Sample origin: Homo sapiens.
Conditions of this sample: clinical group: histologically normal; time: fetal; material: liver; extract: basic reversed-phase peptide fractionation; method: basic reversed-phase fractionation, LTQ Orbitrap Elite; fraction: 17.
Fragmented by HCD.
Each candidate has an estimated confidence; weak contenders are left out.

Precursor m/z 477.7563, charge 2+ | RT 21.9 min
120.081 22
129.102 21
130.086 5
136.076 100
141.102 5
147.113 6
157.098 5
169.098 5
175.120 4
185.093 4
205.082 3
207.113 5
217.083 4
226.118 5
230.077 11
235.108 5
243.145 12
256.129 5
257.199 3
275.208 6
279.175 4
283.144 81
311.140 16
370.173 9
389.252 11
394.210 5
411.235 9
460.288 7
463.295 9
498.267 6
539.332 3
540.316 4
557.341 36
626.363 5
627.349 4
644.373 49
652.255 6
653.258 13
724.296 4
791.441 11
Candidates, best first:
- YFSPANKK - 0.99
Mods: none
Molecular formula: C45H67N11O12
Calculated monoisotopic mass: 953.4971 Da
Mass error: +1.0 ppm
Cleavages seen: 7 of 7
Protein: Protein disulfide-isomerase A3 (PDIA3, P30101)
Location: 454-461
Species: Homo sapiens
Neutral mass: 953.498 Da
Residues whose order the peaks leave open: none
Labelled peaks: [(147.113, "y1"), (275.208, "y2"), (389.252, "y3"), (460.288, "y4"), (557.341, "y5"), (279.175, "y5²⁺"), (644.373, "y6"), (791.441, "y7"), (311.140, "b2"), (129.102, "y1-H2O"), (130.086, "y1-NH3"), (257.199, "y2-H2O"), (540.316, "y5-NH3"), (626.363, "y6-H2O"), (627.349, "y6-NH3"), (283.144, "a2"), (370.173, "a3"), (141.102, "int PA-CO"), (157.098, "int SP-CO"), (169.098, "int PA"), (185.093, "int SP"), (207.113, "int FS-CO"), (235.108, "int FS"), (243.145, "int NK"), (256.129, "int SPA"), (411.235, "int PANK"), (120.081, "immonium F"), (136.076, "immonium Y")]